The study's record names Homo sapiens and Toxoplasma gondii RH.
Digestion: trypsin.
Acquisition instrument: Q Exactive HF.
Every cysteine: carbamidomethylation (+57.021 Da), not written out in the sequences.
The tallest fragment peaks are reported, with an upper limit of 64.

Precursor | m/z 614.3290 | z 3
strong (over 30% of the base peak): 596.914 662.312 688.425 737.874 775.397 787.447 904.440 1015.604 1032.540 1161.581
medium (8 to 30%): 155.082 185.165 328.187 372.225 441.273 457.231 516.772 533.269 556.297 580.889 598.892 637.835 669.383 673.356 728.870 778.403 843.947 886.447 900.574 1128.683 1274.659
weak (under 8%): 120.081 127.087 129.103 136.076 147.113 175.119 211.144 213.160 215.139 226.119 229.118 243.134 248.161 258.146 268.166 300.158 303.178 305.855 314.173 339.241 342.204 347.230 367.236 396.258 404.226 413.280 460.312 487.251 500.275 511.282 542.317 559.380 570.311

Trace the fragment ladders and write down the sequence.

The neutral mass of the precursor (m/z 614.3290, 3+) is 1839.965 Da.

y ions read from the C-terminal end; the starting point is water plus a proton (19.018):
y1 175.119: +156.101 = R
y(n) 303.178: +128.059 = possibly Q, or A + G
y(n) 404.226: +101.048 = T
y(n) 533.269: +129.043 = E
y(n) 662.312: +129.043 = E
y(n) 775.397: +113.085 = L/I
y(n) 904.440: +129.043 = E
y(n) 1032.540: +128.100 = K
y(n) 1161.581: +129.041 = E
y(n) 1274.659: +113.078 = L/I
From the last y ion to the whole peptide (MH+): 566.31 = a stretch that the mass alone does not identify

b series from the N-terminal end, starting value H+ (1.007):
b2 155.082: +154.075 = possibly G + P
b3 268.166: +113.084 = L/I
b4 367.236: +99.070 = V

Across the two ladders, b 367.236 to the complement of y 1274.659: 200.08 = possibly A + E

Sequence with mass gaps: {154.075}LV{200.08}LEKELEET{128.059}R. Read L as L or I.

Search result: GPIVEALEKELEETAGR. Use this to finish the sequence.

- GP: calculated 154.074, observed 154.075
- EA: calculated 200.080, observed 200.08
- AG: calculated 128.059, observed 128.059
Its calculated mass is 1839.958 Da, and the precursor gives 1839.965.

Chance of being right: 0.99
Assignments:
mz,ion
127.09,a2+
155.08,b2+
175.12,y1+
211.14,PI internal
215.14,LE-CO internal
229.12,VE internal
243.13,LE internal
258.15,EK internal
268.17,b3+
300.16,VEA internal
303.18,y3+
314.17,EAL internal
339.24,a4+
342.20,IVE internal
367.24,b4+
404.23,y4+
500.28,LEKE internal
516.77,y9++
533.27,y5+
637.84,y11++
662.31,y6+
673.36,y12++
728.87,y13-H2O++
737.87,y13++
775.40,y7+
778.40,y14-H2O++
843.95,y15++
904.44,y8+
1032.54,y9+
1161.58,y10+
1274.66,y11+
Another precursor seems to contribute: VLDLVEVLVTK/2 at m/z 614.38, with y1+ 147.11, b2+ 213.16, y2+ 248.16, b3+ 328.19, y3+ 347.23, b4+ 441.27, y4+ 460.31, y5+ 559.38, b6+ 669.38, y6+ 688.43, y8+ 900.57, y9+ 1015.60, y10+ 1128.68